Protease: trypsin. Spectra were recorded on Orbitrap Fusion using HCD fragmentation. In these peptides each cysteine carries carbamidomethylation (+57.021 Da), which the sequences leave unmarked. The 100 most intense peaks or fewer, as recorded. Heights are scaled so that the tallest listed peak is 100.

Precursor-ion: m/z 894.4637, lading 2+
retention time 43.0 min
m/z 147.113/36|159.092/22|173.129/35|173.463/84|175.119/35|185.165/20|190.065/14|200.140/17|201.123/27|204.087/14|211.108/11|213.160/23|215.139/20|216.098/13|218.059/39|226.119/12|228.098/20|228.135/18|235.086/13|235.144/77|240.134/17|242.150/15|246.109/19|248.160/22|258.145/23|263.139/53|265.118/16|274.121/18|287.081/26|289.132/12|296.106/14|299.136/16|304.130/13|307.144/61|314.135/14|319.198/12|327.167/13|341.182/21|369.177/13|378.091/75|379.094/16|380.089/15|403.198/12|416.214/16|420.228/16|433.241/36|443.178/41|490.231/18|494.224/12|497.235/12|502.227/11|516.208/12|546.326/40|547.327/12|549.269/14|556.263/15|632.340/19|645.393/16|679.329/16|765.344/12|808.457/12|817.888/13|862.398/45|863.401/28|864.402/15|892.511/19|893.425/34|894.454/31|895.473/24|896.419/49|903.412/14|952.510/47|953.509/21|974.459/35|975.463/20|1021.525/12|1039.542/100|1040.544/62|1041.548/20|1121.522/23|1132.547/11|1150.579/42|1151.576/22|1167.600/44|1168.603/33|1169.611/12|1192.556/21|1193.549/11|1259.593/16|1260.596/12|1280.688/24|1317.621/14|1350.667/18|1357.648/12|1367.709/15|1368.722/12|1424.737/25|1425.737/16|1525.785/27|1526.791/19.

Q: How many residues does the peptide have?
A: The peptide is 17 residues long.

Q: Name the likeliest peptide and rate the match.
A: VYTGSLQSGSYVLNATK - high

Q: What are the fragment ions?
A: y1 (147.113); y2 (248.160); y3 (319.198); y4 (433.241); y5 (546.326); y6 (645.393); y7 (808.457); y9 (952.510); y10 (1039.542); y11 (1167.600); y12 (1280.688); y13 (1367.709); y14 (1424.737); y15 (1525.785); b2 (263.139); y4-NH3 (416.214); y10-H2O (1021.525); y11-NH3 (1150.579); b4-H2O (403.198); b5-H2O (490.231); a2 (235.144); internal TGS-H2O (228.098); internal GSL-H2O (240.134); internal TGS (246.109); internal GSL (258.145); y5 M+1 (547.327); y9 M+1 (953.509); y10 M+1 (1040.544); y10 M+2 (1041.548); y11-NH3 M+1 (1151.576); y11 M+1 (1168.603); y11 M+2 (1169.611); y13 M+1 (1368.722); y14 M+1 (1425.737); y15 M+1 (1526.791)

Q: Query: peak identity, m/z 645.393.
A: The peak at m/z 645.393 is y6: the last 6 residues (VLNATK), charge 1+.